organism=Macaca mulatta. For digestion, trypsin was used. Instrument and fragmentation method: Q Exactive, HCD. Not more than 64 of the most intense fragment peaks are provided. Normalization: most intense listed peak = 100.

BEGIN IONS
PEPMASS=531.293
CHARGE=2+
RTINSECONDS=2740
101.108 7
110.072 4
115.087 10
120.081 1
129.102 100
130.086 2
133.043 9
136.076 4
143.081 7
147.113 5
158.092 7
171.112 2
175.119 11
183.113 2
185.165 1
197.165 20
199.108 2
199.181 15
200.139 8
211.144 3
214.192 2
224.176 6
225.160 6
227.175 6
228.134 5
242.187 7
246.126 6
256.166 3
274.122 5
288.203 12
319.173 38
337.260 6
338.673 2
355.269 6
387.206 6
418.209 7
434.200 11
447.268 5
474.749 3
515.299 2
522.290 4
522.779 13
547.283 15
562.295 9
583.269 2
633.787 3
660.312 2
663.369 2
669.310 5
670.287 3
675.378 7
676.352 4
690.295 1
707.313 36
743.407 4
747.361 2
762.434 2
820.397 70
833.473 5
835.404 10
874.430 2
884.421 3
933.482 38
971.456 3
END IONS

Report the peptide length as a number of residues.
Its length is 9 residues.

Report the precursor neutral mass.
Result 1060.571 Da; calc: (m/z − 1.00728) × 2.

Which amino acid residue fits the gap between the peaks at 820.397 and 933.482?
Spacing 113.085 -> leucine or isoleucine (L/I), residue mass 113.084.

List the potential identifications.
{"KLLC(cam)LDGSR": 0.99}

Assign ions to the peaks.
y7 820.397, y3 319.173, y8 933.482, y6 707.313, internal-LL-CO 199.181, y5 547.283, parent-NH3++ 522.779, y4 434.200, y1 175.119, imm(C(cam)) 133.043, b2 242.187, y1-NH3 158.092, a1 101.108, b3 355.269, b2-NH3 225.160, internal-LLC(cam) 387.206, b3-H2O 337.260, b2-H2O 224.176, internal-LL 227.175, internal-LC(cam)-CO 246.126, internal-LC(cam) 274.122, b6 743.407, parent-H2O++ 522.290, a2 214.192, b4 515.299